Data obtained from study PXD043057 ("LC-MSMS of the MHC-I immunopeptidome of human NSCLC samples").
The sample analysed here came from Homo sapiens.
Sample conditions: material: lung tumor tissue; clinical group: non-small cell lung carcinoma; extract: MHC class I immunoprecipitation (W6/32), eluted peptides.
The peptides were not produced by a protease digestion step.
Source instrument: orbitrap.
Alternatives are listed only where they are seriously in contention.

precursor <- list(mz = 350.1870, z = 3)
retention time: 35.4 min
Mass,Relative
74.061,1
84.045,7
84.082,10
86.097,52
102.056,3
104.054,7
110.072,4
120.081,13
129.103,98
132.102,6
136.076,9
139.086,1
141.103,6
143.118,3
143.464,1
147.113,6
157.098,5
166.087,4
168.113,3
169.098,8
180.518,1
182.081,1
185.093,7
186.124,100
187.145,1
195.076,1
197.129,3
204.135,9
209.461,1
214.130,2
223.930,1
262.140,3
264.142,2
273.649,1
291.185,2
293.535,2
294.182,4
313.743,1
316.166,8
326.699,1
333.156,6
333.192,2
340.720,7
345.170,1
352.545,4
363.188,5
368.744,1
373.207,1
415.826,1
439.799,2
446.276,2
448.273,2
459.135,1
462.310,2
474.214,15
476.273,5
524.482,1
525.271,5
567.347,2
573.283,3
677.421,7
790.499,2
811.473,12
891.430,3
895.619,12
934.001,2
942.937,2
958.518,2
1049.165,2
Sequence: GRMEVLTDK
Confidence in the match: 0.99
Modified residues: none | Molecular formula: C43H77N13O15S | Error: +0.8 ppm | Explained intensity: 43% | Bond coverage: 7 of 8 | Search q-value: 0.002 | From protein: BTB/POZ domain-containing adapter for CUL3-mediated RhoA degradation protein 2 (TNFAIP1, Q13829) | Position in protein: 59-67 | Species: Homo sapiens
What each peak is:
* 147.113 = y1
* 74.061 = y1 2+
* 262.140 = y2
* 363.188 = y3
* 476.273 = y4
* 214.130 = b2
* 345.170 = b3
* 474.214 = b4
* 573.283 = b5
* 129.103 = y1-H2O
* 84.045 = Imm-E-H2O
* 84.082 = Imm-K-NH3
* 86.097 = Imm-L/I
* 102.056 = Imm-E
* 104.054 = Imm-M